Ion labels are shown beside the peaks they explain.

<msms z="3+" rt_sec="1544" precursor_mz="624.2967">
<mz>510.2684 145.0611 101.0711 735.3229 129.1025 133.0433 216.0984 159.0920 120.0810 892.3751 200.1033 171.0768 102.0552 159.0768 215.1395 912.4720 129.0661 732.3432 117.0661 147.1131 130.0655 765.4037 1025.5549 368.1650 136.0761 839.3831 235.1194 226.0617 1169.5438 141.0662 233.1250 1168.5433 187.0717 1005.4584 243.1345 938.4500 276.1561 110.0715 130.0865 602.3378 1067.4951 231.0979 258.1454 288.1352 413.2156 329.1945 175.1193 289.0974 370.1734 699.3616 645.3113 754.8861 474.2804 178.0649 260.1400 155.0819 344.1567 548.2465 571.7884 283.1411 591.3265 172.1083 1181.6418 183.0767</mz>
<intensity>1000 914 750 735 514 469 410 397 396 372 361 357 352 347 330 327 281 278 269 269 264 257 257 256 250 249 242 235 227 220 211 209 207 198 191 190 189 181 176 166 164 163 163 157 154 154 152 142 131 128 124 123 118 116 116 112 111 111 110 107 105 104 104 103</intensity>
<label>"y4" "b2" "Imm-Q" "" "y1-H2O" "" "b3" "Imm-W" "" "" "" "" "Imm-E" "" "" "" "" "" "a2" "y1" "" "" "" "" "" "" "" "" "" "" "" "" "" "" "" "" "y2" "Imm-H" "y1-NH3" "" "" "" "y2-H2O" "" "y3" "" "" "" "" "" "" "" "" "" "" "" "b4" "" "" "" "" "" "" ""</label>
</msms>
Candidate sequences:
1. SGAQATWTE(+57.02)VSWPHEK [70%]
2. something unlisted [30%]

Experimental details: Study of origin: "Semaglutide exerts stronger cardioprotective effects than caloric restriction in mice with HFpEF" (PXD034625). Source species: Mus musculus. Recorded for this sample: material: blood plasma. The peptides result from digestion with trypsin. The data were collected using HCD fragmentation.